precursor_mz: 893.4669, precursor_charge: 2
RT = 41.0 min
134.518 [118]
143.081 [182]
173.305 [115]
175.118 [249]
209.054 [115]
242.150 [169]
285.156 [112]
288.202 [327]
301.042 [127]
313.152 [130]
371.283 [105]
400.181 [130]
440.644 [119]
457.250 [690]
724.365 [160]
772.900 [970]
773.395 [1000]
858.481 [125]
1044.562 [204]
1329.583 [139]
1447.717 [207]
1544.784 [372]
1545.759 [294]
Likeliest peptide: AAVPSGASTGEKEAIELR [0.90]
PTMs: none
Calculated monoisotopic mass: 1784.9268 Da
Error: -4.3 ppm
Matched intensity: 64%
Protein's organism: Nitrospira moscoviensis
Ions assigned: b2 = 143.08 | y1 = 175.12 | b3 = 242.15 | y2 = 288.20 | int PSGAS = 400.18 | y14++ = 724.37 | y15++ = 772.90 | y15++ 13C = 773.40 | y9 = 1044.56 | y14 = 1447.72 | y15 = 1544.78

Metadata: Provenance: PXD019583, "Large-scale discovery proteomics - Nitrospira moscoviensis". Taxonomy: Nitrospira moscoviensis. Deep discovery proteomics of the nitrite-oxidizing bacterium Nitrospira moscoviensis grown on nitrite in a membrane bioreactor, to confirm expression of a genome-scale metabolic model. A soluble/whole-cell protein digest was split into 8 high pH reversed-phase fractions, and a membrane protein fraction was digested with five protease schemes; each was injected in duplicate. Recorded for this sample: run type: fraction series; strain: M-1; genome: NZ_CP011801.1; material: cells; medium: NOB mineral salts medium with nitrite; setting: membrane bioreactor, steady state; extract: soluble protein fraction, high pH reversed-phase fractionated; fraction: high pH fraction 2. The digest was prepared with trypsin. Acquisition instrument: Q Exactive.